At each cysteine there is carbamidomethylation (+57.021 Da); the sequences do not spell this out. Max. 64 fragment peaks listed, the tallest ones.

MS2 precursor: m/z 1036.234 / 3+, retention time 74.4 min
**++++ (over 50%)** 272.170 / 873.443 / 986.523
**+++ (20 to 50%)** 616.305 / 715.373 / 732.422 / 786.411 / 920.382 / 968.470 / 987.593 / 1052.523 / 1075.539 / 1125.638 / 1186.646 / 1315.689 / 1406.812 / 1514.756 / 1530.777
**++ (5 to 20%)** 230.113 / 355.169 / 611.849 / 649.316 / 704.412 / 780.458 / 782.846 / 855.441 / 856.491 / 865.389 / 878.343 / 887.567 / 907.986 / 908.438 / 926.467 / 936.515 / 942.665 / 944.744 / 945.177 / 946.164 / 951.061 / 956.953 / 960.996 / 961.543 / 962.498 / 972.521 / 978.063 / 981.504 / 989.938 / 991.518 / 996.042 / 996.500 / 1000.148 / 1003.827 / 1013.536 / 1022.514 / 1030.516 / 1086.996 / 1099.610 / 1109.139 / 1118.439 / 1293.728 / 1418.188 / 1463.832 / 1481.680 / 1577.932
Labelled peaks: 272.170 y2 +PR, 616.305 y5 +QTD, 715.373 y6 +V, 786.411 y7 +A, 873.443 y8 +S, 986.523 y9 +L, 1099.610 y10 +I, 1186.646 y11 +S, 1315.689 y12 +E, 1530.777 y14 +SQ, 230.113 b2 +TQ, 1125.638 b11, 611.849 b12(2+) +P, 1293.728 b13 +A, 1406.812 b14 +L, 1463.832 b15 +G, 732.422 b15(2+)
Interpretation: TQLAVRQGASLPALGLSQESILSAVQTDPR
Reliability: very strong
Modified residues: none
Intensity explained: 45%
From protein: pyruvate carboxylase (TGME49_284190, S8F846)
Location: 519-548
Taxon: Toxoplasma gondii
Residues the ladder does not order: T1-Q2, L3-L11, S17-Q18, Q26-D28, P29-R30

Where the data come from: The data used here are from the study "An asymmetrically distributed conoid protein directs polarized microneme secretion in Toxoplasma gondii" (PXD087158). Species sampled: Toxoplasma gondii ME49. The sample: extract: streptavidin enrichment of biotinylated proteins, in-gel tryptic digest. The digesting enzyme was trypsin.